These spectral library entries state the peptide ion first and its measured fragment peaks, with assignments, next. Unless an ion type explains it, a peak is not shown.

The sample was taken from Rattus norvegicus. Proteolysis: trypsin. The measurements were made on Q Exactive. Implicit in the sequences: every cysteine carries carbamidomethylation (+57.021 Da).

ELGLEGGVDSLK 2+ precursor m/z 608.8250
(84.045,21) imm E-H2O
(86.097,100) imm L/I
(102.055,15) a1+
(129.102,32) y1-H2O+
(143.118,20) LG-CO internal
(147.113,13) y1+
(171.113,13) LG internal
(201.123,7) SL internal
(215.139,75) a2+
(225.123,26) b2-H2O+
(243.134,24) b2+
(282.147,9) b3-H2O+
(300.155,21) b3+
(347.229,15) y3+
(462.257,13) y4+
(618.345,8) y6+
(675.367,65) y7+
(786.398,17) y8-H2O+
(804.409,60) y8+
(974.514,59) y10+
Conf.: high, 99%

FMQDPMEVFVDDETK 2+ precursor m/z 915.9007
(129.102,9) y1-H2O+
(229.099,17) PM internal
(244.093,26) QD internal
(248.160,12) y2+
(251.121,59) a2+
(260.106,8) MQ internal
(279.117,18) b2+
(358.143,24) PME internal
(360.159,8) MEV internal
(375.134,10) MQD internal
(407.175,9) b3+
(457.214,17) PMEV internal
(492.234,9) y4+
(607.259,20) y5+
(706.325,19) y6+
(853.391,45) y7+
(952.466,17) y8+
(1081.510,12) y9+
(1212.542,13) y10+
(1309.592,100) y11+
(1424.628,25) y12+
(1535.674,11) y13-NH3+
Conf.: high, 99%

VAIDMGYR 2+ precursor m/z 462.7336
(72.081,100) imm V
(86.097,85) imm L/I
(143.118,58) a2+
(171.112,34) b2+
(175.119,8) y1+
(201.123,5) ID-CO internal
(229.119,5) ID internal
(378.174,3) y3-NH3+
(395.202,13) y3+
(526.244,66) y4+
(641.272,71) y5+
(754.351,51) y6+
(825.393,47) y7+
Conf.: high, 99%